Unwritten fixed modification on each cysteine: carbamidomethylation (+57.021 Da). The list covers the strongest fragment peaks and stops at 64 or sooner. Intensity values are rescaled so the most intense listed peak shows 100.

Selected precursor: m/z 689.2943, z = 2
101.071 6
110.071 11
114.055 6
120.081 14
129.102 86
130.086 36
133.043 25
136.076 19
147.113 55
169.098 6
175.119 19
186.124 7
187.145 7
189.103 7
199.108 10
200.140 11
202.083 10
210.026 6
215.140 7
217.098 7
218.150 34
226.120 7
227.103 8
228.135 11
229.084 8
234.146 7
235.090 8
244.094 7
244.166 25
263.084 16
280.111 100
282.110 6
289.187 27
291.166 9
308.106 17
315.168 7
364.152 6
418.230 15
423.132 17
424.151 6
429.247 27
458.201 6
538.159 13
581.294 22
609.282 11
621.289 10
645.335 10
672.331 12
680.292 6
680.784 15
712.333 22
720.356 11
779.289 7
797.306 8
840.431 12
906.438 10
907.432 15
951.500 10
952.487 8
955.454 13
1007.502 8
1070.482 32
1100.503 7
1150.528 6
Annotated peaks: {"120.081": "F immonium", "129.102": "y1-H2O", "130.086": "y1-NH3", "133.043": "a1", "136.076": "Y immonium", "147.113": "y1", "200.140": "y2-H2O", "218.150": "y2", "280.111": "a2", "289.187": "y3", "308.106": "b2", "364.152": "YEA internal", "418.230": "y4", "423.132": "b3", "424.151": "MYE internal", "538.159": "b4", "581.294": "y5", "609.282": "y10++", "680.292": "precursor-H2O++", "680.784": "precursor-NH3++", "712.333": "y6", "779.289": "b6-H2O", "840.431": "y7", "955.454": "y8", "1070.482": "y9"}
Candidate: CFDDKMYEAAK
Probability correct: 0.99
Other candidates: none
Molecular formula: C59H88N14O20S2; Intensity explained: 62%; Backbone bonds with an ion: 10 of 10; Protein: Clathrin heavy chain (DPMN_010657, A0A9D4N2J7); Observed mass: 1376.574 Da

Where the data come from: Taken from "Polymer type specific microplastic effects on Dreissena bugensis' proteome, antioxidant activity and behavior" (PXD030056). This one is from Dreissena rostriformis bugensis. Quagga mussels (Dreissena bugensis) were exposed for nine days to microplastic particles of polyamide, polyethylene terephthalate, polystyrene or polylactic acid, or to ground mussel shell as a natural particle control. Behaviour, antioxidant enzyme activity and the digestive gland proteome were compared between exposure groups. Sample details: material: digestive gland. Cleavage enzyme: trypsin. The instrument was Q Exactive HF-X.